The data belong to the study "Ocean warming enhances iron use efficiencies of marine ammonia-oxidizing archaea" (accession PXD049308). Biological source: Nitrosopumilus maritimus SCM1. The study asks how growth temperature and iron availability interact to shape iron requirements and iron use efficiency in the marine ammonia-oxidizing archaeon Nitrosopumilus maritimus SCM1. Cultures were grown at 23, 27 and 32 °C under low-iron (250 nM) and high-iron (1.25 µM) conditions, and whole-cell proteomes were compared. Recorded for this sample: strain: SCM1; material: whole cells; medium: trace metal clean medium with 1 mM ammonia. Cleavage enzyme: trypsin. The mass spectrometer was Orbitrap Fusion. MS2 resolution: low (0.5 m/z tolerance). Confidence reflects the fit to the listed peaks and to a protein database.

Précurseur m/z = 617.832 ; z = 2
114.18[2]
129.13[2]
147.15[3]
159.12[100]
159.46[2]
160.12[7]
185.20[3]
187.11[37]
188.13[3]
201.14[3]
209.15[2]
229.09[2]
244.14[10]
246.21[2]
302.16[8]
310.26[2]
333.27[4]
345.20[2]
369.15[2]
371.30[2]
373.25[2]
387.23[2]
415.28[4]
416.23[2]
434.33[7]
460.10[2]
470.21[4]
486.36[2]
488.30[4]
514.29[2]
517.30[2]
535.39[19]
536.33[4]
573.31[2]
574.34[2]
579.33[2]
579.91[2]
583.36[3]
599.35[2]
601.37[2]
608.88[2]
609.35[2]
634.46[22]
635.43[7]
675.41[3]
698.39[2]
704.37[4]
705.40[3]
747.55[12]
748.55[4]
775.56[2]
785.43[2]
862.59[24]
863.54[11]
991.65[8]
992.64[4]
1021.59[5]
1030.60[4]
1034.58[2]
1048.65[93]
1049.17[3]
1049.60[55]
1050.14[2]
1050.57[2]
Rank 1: SVGEDIVTTSVK
Chance of being right: 99%
PTMs: none
Taxon: Nitrosopumilus maritimus
Observed mass: 1233.649 Da
Order not shown by the fragments: S1-V2
Peak annotations:
| m/z | ion |
|---|---|
| 147.15 | y_1 |
| 159.12 | a_2 |
| 187.11 | b_2 |
| 244.14 | b_3 |
| 246.21 | y_2 |
| 333.27 | y_3 |
| 434.33 | y_4 |
| 470.21 | b_5-H2O |
| 488.30 | b_5 |
| 535.39 | y_5 |
| 536.33 | y_5 iso1 |
| 583.36 | b_6-H2O |
| 601.37 | b_6 |
| 634.46 | y_6 |
| 635.43 | y_6 iso1 |
| 747.55 | y_7 |
| 748.55 | y_7 iso1 |
| 862.59 | y_8 |
| 863.54 | y_8 iso1 |
| 991.65 | y_9 |
| 992.64 | y_9 iso1 |
| 1030.60 | y_10-H2O |
| 1048.65 | y_10 |